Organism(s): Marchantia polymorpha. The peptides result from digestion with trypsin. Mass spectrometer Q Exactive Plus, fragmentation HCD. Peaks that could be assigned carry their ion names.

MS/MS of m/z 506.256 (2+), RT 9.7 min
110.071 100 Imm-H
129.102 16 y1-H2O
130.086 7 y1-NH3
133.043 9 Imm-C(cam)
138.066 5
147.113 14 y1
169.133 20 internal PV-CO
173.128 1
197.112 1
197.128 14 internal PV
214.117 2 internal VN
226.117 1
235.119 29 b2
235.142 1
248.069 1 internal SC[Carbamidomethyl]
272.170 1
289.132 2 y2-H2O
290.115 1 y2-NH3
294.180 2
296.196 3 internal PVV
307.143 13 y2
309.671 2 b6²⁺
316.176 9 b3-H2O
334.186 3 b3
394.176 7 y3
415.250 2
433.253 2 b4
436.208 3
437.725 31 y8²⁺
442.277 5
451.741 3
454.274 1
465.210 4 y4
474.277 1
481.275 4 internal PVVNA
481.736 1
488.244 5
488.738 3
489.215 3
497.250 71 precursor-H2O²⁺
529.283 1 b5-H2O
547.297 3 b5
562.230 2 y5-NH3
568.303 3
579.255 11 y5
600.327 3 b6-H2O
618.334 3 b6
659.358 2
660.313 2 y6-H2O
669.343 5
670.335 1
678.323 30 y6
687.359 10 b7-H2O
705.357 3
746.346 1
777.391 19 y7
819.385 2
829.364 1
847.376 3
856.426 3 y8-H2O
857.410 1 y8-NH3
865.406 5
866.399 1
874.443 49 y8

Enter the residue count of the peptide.
Its length is 9 residues.

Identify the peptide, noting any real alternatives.
- HPVVNASC[Carbamidomethyl]K (99%)